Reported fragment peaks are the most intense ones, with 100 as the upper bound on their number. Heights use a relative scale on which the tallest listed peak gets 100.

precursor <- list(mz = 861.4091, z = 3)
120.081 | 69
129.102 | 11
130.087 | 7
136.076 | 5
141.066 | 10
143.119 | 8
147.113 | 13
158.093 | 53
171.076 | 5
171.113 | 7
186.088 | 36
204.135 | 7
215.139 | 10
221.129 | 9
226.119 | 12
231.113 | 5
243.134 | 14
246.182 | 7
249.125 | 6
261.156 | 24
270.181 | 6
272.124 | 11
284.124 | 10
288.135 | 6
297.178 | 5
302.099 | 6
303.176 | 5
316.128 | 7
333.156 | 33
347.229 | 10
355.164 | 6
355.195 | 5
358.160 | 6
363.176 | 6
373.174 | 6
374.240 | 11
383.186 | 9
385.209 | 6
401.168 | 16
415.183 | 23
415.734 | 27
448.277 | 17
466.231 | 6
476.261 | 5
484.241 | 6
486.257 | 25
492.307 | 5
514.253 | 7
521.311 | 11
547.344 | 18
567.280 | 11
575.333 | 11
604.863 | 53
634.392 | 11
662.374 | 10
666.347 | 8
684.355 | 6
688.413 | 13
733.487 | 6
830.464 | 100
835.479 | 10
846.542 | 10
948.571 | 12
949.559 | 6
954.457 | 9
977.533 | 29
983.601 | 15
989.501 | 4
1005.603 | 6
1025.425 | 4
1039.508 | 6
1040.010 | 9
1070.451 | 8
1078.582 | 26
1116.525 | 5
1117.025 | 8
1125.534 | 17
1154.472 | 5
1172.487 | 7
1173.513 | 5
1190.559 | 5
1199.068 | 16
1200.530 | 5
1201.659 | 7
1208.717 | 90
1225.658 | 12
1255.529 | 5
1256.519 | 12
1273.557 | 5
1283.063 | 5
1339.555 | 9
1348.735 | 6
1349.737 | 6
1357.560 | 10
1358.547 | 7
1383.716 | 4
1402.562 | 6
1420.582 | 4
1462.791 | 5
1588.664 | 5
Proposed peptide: NAFGDGLSQSAEGTFTFPADVTTVK with a sodium ion in place of a proton (+21.982 Da); the site is not settled
Confidence: highly likely
Precursor neutral mass: 2581.205 Da
Annotated peaks: F immonium (120.08) | y1-H2O (129.10) | y1-NH3 (130.09) | int. GL-CO (143.12) | y1 (147.11) | a2 (158.09) | int. GL (171.11) | b2 (186.09) | int. TF-CO (221.13) | int. TF-H2O (231.11) | y2 (246.18) | int. TF (249.13) | int. PAD (284.12) | b3-NH3 (316.13) | b3 (333.16) | y3 (347.23) | int. DGLS (373.17) | y8^2 (415.73) | y4 (448.28) | int. PADVT (484.24) | y5 (547.34) | y6 (662.37) | y8 (830.46) | y18^2 (954.46) | y9 (977.53) | y20^2 (1039.51) | y20^2 M+1 (1040.01) | y10 (1078.58) | y22-H2O^2 (1116.53) | y22-NH3^2 (1117.03) | y22^2 (1125.53) | y23-NH3^2 (1190.56) | y23^2 (1199.07) | y11 (1225.66) | b13 (1256.52) | b14-H2O (1339.56) | b14 (1357.56) | y13 (1383.72) | b16-NH3 (1588.66)

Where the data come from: The protein sample was treated with trypsin for digestion. Tandem mass spectra were obtained on LTQ Orbitrap Velos.